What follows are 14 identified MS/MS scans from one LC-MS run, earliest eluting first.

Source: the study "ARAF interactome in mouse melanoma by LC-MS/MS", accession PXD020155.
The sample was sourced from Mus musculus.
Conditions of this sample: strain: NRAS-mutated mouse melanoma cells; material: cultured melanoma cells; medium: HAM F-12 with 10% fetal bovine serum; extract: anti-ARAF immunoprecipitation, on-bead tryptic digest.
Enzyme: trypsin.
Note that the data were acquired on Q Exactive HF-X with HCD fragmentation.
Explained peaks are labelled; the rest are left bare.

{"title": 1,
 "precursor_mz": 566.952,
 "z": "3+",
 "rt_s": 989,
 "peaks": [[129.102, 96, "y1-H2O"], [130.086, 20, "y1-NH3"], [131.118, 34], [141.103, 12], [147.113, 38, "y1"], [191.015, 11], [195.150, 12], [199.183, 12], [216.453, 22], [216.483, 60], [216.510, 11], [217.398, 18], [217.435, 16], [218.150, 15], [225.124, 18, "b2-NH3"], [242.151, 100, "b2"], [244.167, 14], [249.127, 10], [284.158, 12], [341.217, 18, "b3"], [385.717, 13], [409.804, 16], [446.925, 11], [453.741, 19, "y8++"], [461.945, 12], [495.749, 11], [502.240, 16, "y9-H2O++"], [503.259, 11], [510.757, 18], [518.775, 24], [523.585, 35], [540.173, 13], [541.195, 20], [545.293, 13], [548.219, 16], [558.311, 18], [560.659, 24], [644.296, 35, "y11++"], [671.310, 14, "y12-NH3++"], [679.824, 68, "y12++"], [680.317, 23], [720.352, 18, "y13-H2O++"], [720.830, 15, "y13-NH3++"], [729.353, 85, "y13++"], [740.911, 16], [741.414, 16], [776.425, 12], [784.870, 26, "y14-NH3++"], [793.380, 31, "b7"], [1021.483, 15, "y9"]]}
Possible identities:
- IQVAHEDSGREDKSK (fairly confident)
Mods: none | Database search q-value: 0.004 | Residues whose order the peaks leave open: I1-Q2, H5-E6, S8-S14

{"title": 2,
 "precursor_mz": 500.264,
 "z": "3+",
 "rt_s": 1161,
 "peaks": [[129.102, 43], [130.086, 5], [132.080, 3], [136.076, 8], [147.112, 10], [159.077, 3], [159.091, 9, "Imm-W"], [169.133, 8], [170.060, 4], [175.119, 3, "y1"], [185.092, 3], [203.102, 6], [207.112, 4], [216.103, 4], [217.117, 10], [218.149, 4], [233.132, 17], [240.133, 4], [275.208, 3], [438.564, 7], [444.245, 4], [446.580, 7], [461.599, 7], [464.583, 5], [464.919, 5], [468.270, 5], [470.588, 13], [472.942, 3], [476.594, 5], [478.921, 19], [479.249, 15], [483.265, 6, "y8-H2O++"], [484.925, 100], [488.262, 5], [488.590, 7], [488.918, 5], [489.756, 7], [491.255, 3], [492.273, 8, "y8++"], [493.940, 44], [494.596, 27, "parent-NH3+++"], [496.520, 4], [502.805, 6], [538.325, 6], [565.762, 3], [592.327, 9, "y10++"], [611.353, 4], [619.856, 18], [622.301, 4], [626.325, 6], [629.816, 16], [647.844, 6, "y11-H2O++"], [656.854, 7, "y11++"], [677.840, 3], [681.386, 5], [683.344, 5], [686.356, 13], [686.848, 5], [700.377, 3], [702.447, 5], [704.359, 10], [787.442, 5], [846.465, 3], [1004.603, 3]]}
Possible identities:
- WESLHTGKEKQR (fairly confident)
Mods: none | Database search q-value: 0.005 | Residues whose order the peaks leave open: S3-L4, H5-Q11

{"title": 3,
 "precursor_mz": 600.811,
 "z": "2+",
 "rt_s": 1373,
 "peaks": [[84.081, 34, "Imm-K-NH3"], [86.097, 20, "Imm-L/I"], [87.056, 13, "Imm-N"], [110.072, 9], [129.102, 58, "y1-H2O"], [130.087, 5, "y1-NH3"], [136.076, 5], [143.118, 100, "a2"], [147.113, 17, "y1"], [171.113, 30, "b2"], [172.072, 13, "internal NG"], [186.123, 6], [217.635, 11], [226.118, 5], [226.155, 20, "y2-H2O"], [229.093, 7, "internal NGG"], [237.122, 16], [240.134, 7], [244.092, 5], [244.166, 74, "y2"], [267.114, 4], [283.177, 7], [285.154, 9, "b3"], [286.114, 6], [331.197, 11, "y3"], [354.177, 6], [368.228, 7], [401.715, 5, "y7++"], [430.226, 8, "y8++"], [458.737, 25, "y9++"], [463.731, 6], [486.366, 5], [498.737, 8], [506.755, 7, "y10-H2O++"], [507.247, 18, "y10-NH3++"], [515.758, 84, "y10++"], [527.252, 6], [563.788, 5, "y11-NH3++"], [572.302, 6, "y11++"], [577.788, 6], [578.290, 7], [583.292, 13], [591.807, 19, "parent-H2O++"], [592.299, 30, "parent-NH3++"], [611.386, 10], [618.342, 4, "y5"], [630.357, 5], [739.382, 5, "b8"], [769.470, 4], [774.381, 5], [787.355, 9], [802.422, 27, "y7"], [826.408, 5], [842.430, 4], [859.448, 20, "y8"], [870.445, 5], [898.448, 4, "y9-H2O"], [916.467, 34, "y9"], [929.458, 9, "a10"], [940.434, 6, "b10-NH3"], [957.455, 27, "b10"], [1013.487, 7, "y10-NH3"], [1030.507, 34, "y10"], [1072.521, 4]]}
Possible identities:
- GINGGPSRMSPK (confident)
Mods: none | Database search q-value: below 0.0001 | Residues whose order the peaks leave open: P6-S7

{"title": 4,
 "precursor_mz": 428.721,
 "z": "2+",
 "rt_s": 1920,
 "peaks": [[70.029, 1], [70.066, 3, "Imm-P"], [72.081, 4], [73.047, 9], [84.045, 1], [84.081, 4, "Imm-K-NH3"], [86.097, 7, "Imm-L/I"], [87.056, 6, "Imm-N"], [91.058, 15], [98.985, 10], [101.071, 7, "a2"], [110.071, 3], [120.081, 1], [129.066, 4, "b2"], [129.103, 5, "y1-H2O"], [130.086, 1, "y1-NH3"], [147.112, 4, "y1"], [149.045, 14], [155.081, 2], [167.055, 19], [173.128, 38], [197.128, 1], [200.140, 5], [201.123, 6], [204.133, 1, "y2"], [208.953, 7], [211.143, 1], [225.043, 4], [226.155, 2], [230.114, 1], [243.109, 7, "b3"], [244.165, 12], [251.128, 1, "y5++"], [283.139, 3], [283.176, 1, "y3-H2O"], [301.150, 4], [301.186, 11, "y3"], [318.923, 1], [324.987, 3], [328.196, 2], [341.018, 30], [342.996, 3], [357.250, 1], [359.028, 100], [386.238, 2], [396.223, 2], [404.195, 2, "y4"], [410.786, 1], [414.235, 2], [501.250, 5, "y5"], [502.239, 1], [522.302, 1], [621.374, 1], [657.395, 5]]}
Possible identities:
- GANLPCPGK (fairly confident)
Mods: none | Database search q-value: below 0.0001 | Residues whose order the peaks leave open: G1-A2

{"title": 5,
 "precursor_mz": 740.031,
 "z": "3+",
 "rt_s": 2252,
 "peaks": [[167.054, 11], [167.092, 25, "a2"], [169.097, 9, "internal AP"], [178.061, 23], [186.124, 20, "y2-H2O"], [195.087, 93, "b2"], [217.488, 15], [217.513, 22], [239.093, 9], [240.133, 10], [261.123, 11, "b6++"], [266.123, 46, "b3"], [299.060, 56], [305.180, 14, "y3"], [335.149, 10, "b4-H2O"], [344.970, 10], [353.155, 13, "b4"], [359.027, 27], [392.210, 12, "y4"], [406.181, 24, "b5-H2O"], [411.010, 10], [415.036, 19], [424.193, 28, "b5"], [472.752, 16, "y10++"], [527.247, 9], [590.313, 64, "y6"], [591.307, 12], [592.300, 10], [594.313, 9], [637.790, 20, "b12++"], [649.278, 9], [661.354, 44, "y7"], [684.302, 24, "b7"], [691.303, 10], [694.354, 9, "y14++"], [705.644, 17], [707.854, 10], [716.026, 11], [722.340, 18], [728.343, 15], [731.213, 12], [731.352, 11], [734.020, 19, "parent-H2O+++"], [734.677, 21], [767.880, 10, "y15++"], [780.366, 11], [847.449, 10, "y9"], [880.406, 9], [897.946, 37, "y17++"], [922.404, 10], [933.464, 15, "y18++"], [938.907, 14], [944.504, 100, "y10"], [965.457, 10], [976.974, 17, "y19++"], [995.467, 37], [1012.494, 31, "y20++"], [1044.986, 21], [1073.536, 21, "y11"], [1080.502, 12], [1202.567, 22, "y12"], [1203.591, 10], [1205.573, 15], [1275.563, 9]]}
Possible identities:
- GHASAPYFGKEEPSVAPTSTGK (confident)
Mods: none | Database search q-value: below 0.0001 | Residues whose order the peaks leave open: G1-H2, G9-K10, S14-V15, P17-T18, T20-K22

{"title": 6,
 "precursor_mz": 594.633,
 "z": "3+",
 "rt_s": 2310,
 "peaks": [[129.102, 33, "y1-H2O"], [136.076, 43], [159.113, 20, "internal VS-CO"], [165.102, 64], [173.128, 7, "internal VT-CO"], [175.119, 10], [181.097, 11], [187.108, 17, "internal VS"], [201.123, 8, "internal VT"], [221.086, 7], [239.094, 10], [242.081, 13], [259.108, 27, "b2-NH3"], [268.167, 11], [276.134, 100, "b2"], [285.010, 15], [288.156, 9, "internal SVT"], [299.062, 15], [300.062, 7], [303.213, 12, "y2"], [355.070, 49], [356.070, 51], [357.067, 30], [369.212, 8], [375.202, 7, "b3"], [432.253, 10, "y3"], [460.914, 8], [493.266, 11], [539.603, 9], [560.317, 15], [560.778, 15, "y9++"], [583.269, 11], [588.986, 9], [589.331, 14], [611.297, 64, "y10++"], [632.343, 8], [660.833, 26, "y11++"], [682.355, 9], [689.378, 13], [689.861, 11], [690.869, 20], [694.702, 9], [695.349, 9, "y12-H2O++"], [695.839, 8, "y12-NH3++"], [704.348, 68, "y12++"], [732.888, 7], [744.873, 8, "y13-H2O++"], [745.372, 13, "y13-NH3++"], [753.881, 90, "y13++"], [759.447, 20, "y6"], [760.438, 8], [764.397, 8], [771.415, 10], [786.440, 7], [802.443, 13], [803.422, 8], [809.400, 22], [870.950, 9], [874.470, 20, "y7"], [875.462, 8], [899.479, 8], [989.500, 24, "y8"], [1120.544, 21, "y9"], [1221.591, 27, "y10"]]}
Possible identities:
- FQVSVTMDDAQKERK (confident)
Mods: none | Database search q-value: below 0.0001 | Residues whose order the peaks leave open: F1-Q2, A10-K12, R14-K15

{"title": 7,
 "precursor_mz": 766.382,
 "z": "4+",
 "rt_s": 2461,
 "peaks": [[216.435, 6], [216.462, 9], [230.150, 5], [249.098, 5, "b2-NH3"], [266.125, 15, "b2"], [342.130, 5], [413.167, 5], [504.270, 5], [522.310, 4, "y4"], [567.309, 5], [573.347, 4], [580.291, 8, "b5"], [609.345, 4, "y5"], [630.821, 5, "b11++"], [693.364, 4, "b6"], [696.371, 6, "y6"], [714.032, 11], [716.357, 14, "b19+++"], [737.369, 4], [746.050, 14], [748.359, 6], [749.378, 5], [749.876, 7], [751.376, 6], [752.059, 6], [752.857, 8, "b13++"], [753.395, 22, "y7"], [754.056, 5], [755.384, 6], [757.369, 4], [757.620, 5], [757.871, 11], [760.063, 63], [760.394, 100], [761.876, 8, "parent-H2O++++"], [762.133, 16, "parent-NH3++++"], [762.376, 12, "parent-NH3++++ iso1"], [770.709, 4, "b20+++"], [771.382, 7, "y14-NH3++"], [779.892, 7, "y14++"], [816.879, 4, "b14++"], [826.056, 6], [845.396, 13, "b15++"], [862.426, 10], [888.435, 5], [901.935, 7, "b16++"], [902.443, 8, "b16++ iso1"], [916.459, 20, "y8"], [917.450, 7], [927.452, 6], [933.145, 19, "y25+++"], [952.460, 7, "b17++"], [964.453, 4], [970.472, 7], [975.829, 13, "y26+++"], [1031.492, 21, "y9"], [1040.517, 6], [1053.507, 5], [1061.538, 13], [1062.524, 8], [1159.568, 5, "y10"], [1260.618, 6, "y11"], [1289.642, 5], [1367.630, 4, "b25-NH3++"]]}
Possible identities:
- HQSVQLPREGQEDQGLTKDYGSSPLHR (confident)
Mods: none | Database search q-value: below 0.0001 | Residues whose order the peaks leave open: S3-Q5, P7-Q11, E12-D13, P24-R27

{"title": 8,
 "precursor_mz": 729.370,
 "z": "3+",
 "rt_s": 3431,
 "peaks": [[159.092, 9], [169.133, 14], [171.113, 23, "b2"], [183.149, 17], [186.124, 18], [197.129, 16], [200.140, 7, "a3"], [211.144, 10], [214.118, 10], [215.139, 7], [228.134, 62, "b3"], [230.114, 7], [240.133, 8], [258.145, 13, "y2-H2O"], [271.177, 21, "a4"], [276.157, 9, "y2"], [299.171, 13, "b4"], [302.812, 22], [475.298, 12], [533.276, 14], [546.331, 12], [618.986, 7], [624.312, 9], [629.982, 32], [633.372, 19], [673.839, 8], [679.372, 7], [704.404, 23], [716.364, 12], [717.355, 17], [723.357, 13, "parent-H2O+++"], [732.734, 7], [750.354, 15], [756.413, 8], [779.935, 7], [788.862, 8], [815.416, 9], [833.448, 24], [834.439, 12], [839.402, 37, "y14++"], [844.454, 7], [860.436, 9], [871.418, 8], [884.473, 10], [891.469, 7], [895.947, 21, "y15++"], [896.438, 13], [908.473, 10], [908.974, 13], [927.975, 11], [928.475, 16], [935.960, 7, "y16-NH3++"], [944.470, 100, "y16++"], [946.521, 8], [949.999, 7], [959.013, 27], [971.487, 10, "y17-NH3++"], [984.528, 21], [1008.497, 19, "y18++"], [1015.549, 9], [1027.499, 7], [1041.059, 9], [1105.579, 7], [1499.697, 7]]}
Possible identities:
- GLGAPLTDDQQSRLSEEIEK (fairly confident)
Mods: none | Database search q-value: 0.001 | Residues whose order the peaks leave open: G1-L2, T7-I18, E19-K20

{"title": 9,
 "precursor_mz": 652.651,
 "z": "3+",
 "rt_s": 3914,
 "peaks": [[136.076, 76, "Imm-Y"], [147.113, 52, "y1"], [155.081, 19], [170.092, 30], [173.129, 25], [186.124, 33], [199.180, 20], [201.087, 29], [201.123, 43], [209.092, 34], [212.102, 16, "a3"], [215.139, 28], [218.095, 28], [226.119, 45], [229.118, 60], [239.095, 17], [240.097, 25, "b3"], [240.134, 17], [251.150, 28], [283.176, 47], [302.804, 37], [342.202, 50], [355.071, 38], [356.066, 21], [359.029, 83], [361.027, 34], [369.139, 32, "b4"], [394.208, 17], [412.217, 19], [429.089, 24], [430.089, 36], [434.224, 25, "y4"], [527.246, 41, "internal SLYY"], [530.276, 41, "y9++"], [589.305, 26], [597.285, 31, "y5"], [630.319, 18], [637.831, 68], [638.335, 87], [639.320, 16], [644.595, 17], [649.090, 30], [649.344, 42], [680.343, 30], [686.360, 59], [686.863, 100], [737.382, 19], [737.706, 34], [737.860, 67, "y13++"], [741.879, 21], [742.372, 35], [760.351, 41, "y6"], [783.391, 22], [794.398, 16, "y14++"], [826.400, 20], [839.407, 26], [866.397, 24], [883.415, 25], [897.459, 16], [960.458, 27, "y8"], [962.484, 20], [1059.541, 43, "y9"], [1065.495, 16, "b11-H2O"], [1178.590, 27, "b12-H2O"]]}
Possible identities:
- [Gln->pyro-Glu]-QGAEIDGRSVSLYYTGEK (confident)
Mods: cyclisation to pyroglutamate on the N-terminus | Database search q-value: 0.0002 | Residues whose order the peaks leave open: Q1-A3, D6-S9, S11-L12, T15-E17

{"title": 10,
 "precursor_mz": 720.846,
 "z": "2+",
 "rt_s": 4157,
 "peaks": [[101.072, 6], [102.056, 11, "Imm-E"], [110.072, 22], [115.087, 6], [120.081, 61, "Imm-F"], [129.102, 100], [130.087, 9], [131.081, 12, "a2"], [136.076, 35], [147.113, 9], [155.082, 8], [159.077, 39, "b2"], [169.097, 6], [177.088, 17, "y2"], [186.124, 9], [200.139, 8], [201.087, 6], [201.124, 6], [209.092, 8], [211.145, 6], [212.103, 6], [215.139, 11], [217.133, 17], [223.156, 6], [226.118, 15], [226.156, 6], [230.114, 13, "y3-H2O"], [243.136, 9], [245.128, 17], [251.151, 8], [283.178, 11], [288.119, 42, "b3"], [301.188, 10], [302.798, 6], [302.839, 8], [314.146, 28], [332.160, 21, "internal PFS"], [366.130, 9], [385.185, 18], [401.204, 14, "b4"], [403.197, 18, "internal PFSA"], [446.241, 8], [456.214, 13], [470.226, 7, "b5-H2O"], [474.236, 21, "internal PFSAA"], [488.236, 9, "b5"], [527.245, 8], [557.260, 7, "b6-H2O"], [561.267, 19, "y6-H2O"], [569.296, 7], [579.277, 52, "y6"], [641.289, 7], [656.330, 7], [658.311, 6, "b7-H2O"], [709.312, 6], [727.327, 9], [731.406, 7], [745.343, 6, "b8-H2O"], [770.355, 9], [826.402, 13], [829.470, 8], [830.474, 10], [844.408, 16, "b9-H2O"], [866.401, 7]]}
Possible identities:
- SAELSSTSVPFSAAS (fairly confident)
Mods: none | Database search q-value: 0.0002 | Residues whose order the peaks leave open: S1-A2, S6-V9, P10-A13, A14-S15

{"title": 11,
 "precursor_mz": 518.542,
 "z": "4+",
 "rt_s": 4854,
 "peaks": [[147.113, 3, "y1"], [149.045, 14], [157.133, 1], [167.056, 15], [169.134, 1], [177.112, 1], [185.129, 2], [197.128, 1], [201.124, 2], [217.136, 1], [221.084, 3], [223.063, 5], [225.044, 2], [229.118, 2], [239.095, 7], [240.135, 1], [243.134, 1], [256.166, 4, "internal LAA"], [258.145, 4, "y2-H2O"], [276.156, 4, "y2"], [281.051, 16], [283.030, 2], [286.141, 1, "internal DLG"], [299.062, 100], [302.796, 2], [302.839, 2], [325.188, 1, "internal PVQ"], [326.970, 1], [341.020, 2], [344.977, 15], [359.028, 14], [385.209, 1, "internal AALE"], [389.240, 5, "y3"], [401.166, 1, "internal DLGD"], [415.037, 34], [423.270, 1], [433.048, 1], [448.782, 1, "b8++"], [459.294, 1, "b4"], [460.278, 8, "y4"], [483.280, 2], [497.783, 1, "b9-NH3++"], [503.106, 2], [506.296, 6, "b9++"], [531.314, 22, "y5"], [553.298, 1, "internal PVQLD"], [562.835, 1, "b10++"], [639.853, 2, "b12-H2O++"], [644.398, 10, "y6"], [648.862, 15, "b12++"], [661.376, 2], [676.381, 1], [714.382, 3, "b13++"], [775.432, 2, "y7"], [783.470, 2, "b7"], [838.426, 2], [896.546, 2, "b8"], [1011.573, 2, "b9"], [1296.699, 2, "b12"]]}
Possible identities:
- KTKTPVQLDLGDMLAALEK (confident)
Mods: none | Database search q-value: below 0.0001 | Residues whose order the peaks leave open: K1-T4, P5-Q7, G11-D12

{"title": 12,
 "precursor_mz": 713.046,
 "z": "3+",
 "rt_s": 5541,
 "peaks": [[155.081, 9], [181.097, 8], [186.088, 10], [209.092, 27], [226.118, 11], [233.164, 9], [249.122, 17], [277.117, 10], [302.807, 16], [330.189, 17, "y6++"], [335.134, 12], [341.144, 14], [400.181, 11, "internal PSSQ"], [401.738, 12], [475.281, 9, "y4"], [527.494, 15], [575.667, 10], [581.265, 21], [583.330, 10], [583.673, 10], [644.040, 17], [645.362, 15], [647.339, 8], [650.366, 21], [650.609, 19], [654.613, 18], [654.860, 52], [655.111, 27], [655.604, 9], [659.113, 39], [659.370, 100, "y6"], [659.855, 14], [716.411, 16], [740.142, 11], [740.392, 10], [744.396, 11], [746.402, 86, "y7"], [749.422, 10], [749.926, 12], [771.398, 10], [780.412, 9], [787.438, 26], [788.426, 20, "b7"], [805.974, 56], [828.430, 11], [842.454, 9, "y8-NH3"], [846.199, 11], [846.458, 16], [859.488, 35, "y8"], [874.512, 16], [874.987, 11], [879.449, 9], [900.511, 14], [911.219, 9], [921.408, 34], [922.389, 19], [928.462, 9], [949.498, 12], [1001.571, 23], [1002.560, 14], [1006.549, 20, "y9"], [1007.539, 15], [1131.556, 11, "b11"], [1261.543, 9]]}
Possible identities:
- VSLDM[Oxidation]LLGTGQFLSPSSQIK (fairly confident)
Mods: oxidation on M5 | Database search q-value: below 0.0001 | Residues whose order the peaks leave open: V1-L7, G8-Q11, P15-S16, S17-K20

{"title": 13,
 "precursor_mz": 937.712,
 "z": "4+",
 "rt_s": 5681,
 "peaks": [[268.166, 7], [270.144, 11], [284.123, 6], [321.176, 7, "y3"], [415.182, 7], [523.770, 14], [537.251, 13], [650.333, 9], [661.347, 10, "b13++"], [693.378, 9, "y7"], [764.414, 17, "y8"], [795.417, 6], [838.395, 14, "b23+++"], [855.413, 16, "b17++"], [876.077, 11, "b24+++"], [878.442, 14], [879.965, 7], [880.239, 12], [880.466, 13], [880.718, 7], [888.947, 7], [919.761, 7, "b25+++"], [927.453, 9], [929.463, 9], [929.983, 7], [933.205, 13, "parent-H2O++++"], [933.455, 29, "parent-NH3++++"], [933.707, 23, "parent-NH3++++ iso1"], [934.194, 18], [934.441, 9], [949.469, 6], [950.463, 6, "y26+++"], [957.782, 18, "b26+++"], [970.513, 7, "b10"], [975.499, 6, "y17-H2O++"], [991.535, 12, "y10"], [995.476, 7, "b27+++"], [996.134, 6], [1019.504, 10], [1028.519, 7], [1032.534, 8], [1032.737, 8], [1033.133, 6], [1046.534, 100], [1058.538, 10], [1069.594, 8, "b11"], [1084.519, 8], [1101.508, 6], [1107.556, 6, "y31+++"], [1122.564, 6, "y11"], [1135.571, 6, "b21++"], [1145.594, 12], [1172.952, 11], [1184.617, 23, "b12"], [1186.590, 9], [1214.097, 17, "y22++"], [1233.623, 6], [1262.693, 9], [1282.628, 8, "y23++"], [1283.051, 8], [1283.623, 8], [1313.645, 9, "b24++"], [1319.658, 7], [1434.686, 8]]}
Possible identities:
- AAREALLSSAVDHGSDEARFWQDLMNIAGTTLSSK (fairly confident)
Mods: none | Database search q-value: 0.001 | Residues whose order the peaks leave open: A1-E4, A5-S9, G14-E17, A18-W21, Q22-D23, G29-L32, S33-K35

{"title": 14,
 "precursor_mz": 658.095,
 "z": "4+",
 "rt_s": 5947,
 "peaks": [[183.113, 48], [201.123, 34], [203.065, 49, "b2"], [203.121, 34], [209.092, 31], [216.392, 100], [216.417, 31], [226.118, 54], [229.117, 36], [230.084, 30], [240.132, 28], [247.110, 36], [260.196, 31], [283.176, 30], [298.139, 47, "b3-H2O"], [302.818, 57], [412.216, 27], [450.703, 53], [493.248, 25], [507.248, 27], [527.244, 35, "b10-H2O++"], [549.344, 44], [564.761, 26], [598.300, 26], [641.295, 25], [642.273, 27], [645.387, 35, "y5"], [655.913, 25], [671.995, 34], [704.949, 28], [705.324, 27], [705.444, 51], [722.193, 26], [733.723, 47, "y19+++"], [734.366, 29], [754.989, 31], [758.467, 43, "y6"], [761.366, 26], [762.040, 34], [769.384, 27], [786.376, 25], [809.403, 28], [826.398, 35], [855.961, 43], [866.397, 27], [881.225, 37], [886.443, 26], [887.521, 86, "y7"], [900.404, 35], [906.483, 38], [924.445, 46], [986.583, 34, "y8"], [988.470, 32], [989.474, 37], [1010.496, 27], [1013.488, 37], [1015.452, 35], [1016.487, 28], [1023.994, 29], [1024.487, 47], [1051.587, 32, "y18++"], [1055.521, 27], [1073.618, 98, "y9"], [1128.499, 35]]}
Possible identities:
- DSLDPSFTHAMQLLSVEIEKIQK (fairly confident)
Mods: none | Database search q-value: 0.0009 | Residues whose order the peaks leave open: D1-S2, L3-D4, S6-L14, E19-K23